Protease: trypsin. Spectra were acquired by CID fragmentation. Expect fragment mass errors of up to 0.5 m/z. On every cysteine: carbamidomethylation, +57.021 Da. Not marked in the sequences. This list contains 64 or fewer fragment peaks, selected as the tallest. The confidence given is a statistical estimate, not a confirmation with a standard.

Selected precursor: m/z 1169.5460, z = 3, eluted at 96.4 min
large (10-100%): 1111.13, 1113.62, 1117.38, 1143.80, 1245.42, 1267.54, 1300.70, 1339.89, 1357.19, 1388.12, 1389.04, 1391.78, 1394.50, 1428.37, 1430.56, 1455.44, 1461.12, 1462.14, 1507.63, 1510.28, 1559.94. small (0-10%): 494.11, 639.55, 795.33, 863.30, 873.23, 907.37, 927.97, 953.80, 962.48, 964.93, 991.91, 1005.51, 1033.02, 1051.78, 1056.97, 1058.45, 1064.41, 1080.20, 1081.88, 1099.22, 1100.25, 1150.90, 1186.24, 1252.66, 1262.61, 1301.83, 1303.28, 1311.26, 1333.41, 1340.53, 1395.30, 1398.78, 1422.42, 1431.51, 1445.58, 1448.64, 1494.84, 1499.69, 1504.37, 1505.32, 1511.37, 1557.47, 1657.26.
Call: IEFEQFLPMMQAISNNKDQ(+0.98)GGYEDFVEGLR, 0.15; IEFEQFLPMMQAISNN(+0.98)KDQGGYEDFVEGLR, 0.15; IEFEQFLPMMQAISN(+0.98)NKDQGGYEDFVEGLR, 0.10
These differ only in where the modification sits.
Matched peaks under the best match:
- y23++, 1300.70
- y24++, 1357.19
- b11 or b24++, 1394.50
- y25++, 1430.56
- y19++, 1056.97
- b12-NH3, 1448.64
- y26++, 1494.84
- b7, 907.37
- y17++, 964.93